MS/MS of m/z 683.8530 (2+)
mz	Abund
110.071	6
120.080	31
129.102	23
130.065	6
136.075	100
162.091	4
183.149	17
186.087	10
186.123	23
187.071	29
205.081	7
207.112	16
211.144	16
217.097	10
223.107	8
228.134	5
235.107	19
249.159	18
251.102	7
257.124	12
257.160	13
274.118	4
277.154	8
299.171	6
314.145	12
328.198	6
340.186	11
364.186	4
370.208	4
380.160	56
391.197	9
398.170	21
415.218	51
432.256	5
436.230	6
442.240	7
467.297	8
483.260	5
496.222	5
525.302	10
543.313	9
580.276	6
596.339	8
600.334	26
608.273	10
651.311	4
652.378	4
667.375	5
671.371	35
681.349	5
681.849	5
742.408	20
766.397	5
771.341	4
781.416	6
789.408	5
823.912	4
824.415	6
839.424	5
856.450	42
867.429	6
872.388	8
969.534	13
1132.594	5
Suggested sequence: FSYLNAAGKPIEG (0.99)
Modified residues: none | Elemental formula: C63H95N15O19 | Monoisotopic mass: 1365.6929 Da | Matched intensity: 81% | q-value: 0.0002
Identified fragments:
immonium Y: 136.075
b3-H2O: 380.160
y4: 415.218
y9: 856.450
y7: 671.371
immonium F: 120.080
y2-H2O: 187.071
y6: 600.334
internal-GK: 186.123
b3: 398.170
y8: 742.408
b2: 235.107
internal-YL-CO: 249.159
internal-PI-CO: 183.149
a2: 207.112
internal-PI: 211.144
y10: 969.534
internal-AGK: 257.160
internal-NAA: 257.124
internal-NAAG: 314.145
internal-PIE: 340.186
internal-NA: 186.087
b2-H2O: 217.097
y5-H2O: 525.302
b5-NH3: 608.273
y5: 543.313
internal-YLN: 391.197
internal-SY-CO: 223.107
internal-YL: 277.154
y2: 205.081
internal-SY: 251.102
internal-LNA: 299.171
internal-AAGK: 328.198
y9-NH3: 839.424
internal-LN: 228.134
y11: 1132.594
internal-SYL: 364.186
internal-LNAA: 370.208

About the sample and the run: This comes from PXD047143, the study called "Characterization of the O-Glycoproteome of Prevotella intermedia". The sample is from Prevotella intermedia ATCC 25611 = DSM 20706. Conditions of this sample: strain: ATCC 25611. The digesting enzyme was trypsin. Spectra were acquired on Orbitrap Fusion Lumos.